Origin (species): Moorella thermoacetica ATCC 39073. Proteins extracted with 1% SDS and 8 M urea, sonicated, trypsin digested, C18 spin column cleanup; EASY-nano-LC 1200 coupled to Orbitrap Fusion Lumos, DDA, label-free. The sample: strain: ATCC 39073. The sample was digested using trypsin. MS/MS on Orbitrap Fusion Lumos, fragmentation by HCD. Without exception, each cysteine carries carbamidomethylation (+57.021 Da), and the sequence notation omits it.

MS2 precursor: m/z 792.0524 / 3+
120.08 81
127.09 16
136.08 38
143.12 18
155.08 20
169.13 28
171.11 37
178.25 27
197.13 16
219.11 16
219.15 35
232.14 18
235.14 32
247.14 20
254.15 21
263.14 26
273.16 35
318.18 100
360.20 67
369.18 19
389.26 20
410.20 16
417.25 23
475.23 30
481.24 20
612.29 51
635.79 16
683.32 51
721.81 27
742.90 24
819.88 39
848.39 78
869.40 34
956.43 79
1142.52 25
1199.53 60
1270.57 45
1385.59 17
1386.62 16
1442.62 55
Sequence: VAFVYVGPVGDAGWSWAHDQGR [99%]
Modifications: none
Monoisotopic mass: 2373.1291 Da
Share of listed intensity explained: 91%
Cleavages seen: 17 of 21
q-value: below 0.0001
Fragment annotation:
120.08 81 immonium F
127.09 16 internal-GP-CO
136.08 38 immonium Y
143.12 18 a2
155.08 20 internal-GP
169.13 28 internal-PV-CO
171.11 37 b2
178.25 27 none
197.13 16 internal-PV
219.11 16 internal-AF
219.15 35 internal-FV-CO
232.14 18 y2
235.14 32 internal-VY-CO
247.14 20 internal-FV
254.15 21 internal-VGP
263.14 26 internal-VY
273.16 35 none
318.18 100 b3
360.20 67 y3
369.18 19 internal-PVGD
389.26 20 a4
410.20 16 internal-FVY
417.25 23 b4
475.23 30 y4
481.24 20 none
612.29 51 y5
635.79 16 y11²⁺
683.32 51 y6
721.81 27 y13²⁺
742.90 24 none
819.88 39 y15²⁺
848.39 78 y16²⁺
869.40 34 y7
956.43 79 y8
1142.52 25 y9
1199.53 60 y10
1270.57 45 y11
1385.59 17 y12
1386.62 16 none
1442.62 55 y13